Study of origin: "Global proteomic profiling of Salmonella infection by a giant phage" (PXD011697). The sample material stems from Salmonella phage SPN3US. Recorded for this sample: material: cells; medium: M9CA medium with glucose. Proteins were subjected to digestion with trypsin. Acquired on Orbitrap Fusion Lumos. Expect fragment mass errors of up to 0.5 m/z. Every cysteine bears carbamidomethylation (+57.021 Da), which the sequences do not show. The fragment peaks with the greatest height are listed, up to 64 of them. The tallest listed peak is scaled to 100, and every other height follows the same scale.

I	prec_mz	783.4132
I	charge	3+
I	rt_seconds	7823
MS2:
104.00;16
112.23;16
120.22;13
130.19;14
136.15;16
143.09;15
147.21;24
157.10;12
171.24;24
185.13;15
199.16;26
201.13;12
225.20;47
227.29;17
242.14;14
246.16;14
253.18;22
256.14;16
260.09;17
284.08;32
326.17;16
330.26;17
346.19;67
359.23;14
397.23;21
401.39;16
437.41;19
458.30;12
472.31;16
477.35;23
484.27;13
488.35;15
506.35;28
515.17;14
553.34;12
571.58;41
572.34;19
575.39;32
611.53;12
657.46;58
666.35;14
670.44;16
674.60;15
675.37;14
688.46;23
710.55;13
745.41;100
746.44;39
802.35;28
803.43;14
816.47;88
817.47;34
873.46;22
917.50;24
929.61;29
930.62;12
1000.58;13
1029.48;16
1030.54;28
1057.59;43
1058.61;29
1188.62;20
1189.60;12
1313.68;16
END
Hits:
1. VVM[Oxidation]MPLDASSLMGAIAGISELVK (fair, 70%)
2. VVMM[Oxidation]PLDASSLMGAIAGISELVK (speculative, 30%)
The site of the modification is ambiguous.
Observed mass: 2347.218 Da
Peak assignments, assuming the first: 104.00 -> imm. M, 147.21 -> y1, 199.16 -> b2, 246.16 -> y2, 346.19 -> b3, 359.23 -> y3, 477.35 -> b4, 488.35 -> y4, 575.39 -> y5, 670.44 -> y6-H2O, 688.46 -> y6, 710.55 -> b14++, 745.41 -> y7, 746.44 -> y7 iso1, 802.35 -> b7 or b16++, 816.47 -> y8, 817.47 -> y8 iso1, 873.46 -> b8, 929.61 -> y9, 930.62 -> y9 iso1, 1000.58 -> y10, 1029.48 -> b10-H2O, 1057.59 -> y11, 1058.61 -> y11 iso1, 1188.62 -> y12, 1189.60 -> y12 iso1